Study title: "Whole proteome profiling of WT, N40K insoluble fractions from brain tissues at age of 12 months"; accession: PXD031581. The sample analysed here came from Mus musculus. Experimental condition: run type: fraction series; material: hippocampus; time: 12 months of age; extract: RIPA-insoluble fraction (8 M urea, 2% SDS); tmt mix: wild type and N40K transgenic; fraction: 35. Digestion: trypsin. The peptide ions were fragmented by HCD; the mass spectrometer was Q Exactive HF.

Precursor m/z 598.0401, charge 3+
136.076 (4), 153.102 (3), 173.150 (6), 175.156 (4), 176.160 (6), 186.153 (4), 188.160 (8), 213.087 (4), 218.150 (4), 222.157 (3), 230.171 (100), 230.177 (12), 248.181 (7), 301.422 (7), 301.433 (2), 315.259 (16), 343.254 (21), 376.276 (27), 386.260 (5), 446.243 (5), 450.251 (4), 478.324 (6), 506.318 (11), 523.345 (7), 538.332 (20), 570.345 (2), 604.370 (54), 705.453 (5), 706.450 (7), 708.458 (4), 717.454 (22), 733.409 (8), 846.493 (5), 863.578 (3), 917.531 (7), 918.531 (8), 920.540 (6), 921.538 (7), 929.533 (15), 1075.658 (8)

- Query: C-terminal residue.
  K, that is, lysine.

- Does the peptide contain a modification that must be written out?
  Yes. Modification list: a TMT 6/10/11-plex tag on the N-terminus, a TMT 6/10/11-plex tag on K3 and a TMT 6/10/11-plex tag on K9.

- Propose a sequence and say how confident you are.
  [+229.1629]-LYK[+229.1629]PDIPMK[+229.1629] [secure]

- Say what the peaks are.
  136.08 immonium Y
213.09 internal-PD
230.17 tag ion
315.26 a1
343.25 b1
376.28 y1
478.32 a2
506.32 b2
538.33 b5++
570.35 internal-K[+229.1629]PD
604.37 y3
717.45 y4
733.41 internal-YK[+229.1629]PD
863.58 b3
929.53 y6
1075.66 b5

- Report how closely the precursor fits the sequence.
  The m/z should be 598.0385 in theory, so the error is +2.7 ppm.

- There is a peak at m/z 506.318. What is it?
  The annotation at m/z 506.318 is b2, which stands for the first 2 residues (LY), charge 1+.

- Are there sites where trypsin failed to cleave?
  None.

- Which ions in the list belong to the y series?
  y1, y3, y4 and y6.